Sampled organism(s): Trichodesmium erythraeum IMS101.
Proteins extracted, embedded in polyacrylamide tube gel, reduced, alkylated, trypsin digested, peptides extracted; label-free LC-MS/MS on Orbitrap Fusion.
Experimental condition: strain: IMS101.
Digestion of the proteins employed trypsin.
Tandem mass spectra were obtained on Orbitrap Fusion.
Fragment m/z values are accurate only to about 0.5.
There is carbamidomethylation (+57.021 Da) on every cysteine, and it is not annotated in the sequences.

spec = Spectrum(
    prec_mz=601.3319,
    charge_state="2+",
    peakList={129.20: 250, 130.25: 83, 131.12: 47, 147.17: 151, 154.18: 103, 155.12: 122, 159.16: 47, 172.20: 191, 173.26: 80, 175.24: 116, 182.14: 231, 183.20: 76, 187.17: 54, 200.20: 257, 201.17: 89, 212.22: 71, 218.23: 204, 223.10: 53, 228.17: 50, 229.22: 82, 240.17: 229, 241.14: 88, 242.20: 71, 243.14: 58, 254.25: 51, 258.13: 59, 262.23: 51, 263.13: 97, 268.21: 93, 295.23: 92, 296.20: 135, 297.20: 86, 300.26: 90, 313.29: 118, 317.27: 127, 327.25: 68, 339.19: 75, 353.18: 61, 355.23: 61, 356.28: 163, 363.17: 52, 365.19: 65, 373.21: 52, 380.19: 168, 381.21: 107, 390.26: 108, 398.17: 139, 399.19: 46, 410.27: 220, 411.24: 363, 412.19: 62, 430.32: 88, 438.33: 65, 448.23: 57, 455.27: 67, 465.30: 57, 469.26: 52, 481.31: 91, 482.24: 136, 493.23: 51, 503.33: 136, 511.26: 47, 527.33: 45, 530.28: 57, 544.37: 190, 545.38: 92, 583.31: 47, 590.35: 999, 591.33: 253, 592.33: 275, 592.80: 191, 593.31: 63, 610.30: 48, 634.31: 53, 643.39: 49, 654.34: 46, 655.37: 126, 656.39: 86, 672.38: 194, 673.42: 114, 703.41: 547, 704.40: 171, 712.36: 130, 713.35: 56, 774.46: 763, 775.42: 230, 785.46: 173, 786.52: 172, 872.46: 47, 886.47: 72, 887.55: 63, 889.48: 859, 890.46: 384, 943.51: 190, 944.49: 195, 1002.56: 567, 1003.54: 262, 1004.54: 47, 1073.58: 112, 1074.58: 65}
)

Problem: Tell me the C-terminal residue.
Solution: Arginine, R.

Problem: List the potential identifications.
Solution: QAIDAISIQSR (prob. 0.99)

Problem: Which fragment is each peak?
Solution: 172.20 is a2, 175.24 is y1, 182.14 is b2-H2O, 200.20 is b2, 262.23 is y2, 295.23 is b3-H2O, 296.20 is b3-NH3, 313.29 is b3, 373.21 is y3-NH3, 390.26 is y3, 410.27 is b4-H2O, 411.24 is b4-NH3, 412.19 is b4-NH3 iso1, 481.31 is b5-H2O, 482.24 is b5-NH3, 503.33 is y4, 590.35 is y5, 591.33 is y5 iso1, 592.33 is precursor-H2O^2+, 703.41 is y6, 704.40 is y6 iso1, 774.46 is y7, 775.42 is y7 iso1, 872.46 is y8-NH3, 889.48 is y8, 890.46 is y8 iso1, 1002.56 is y9, 1003.54 is y9 iso1, 1073.58 is y10, 1074.58 is y10 iso1

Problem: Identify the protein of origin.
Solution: DNA gyrase subunit A (gyrA, Q10X34), residues 824 to 834.

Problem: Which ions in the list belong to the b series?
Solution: b2 and b3.

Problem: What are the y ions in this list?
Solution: y1, y2, y3, y4, y5, y6, y7, y8, y9 and y10.